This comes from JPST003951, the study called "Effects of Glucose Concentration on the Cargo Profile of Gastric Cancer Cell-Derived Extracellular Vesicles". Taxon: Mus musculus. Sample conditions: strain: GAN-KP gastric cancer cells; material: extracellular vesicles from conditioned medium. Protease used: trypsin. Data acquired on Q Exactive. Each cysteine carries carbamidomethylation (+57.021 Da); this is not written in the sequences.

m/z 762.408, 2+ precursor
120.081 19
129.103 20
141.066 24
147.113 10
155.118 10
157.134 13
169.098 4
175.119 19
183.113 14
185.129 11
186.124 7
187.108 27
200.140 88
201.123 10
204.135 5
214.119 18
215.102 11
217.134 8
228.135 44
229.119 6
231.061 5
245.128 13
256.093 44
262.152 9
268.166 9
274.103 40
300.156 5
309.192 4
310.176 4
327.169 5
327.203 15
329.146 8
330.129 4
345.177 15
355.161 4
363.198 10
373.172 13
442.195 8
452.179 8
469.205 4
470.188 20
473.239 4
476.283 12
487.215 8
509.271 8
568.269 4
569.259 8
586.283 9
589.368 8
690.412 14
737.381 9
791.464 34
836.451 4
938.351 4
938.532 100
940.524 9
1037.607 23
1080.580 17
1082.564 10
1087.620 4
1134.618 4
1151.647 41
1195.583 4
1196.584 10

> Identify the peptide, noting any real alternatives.
GTDVNVFTTILTSR
Est. probability: 99%

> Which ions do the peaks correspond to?
120.08 is imm. F | 141.07 is b2-H2O | 175.12 is y1 | 186.12 is int VN-CO | 187.11 is int DV-CO | 214.12 is int VN | 215.10 is int DV | 256.09 is b3-H2O | 262.15 is y2 | 274.10 is b3 | 329.15 is int DVN | 345.18 is a4 | 355.16 is b4-H2O | 363.20 is y3 | 373.17 is b4 | 469.21 is b5-H2O | 470.19 is b5-NH3 | 476.28 is y4 | 487.22 is b5 | 568.27 is b6-H2O | 569.26 is b6-NH3 | 586.28 is b6 | 589.37 is y5 | 690.41 is y6 | 791.46 is y7 | 938.53 is y8 | 1037.61 is y9 | 1134.62 is y10-NH3 | 1151.65 is y10

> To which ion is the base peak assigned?
That's y8 at m/z 938.532, in other words the last 8 residues (FTTILTSR), charge 1+.

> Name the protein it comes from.
Annexin A1 (Anxa1, P10107), residues 215 to 228.